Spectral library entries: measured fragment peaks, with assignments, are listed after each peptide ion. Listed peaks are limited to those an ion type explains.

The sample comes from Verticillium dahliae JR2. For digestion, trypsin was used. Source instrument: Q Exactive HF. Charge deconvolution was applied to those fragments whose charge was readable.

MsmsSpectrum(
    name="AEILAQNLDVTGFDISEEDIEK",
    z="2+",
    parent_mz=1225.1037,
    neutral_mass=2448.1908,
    Mz=np.array([173.092, 185.129, 199.181, 200.103, 201.087, 227.175, 243.109, 258.145, 276.155, 286.176, 298.213, 313.186, 314.172, 389.240, 409.245, 427.257, 461.152, 470.298, 471.220, 498.293, 504.265, 626.351, 633.310, 723.367, 740.394, 762.352, 849.383, 853.479, 951.481, 962.468, 968.504, 1077.495, 1281.583, 1364.615, 1382.631, 1481.700, 1579.710, 1596.725, 1709.807, 1823.863, 1934.895, 1951.919, 2022.941]),
    rel_int=np.array([6, 4, 4, 5, 33, 7, 4, 8, 11, 7, 5, 6, 72, 10, 6, 25, 5, 9, 5, 23, 21, 13, 21, 15, 15, 13, 51, 18, 5, 30, 7, 33, 67, 6, 100, 41, 5, 73, 33, 23, 13, 4, 26]),
    label=["a2", "LA internal", "IL-CO internal", "AQ internal", "b2", "IL internal", "QN internal", "y2-H2O", "y2", "a3", "ILA internal", "LAQ internal", "b3", "y3", "b4-H2O", "b4", "SEED internal", "a5", "QNLD internal", "b5", "y4", "b6", "y5", "b7-NH3", "b7", "y6", "y7", "b8", "b9-NH3", "y8", "b9", "y9", "y11", "y12-H2O", "y12", "y13", "y14-NH3", "y14", "y15", "y16", "y17-NH3", "y17", "y18"]
)
Match confidence: 99%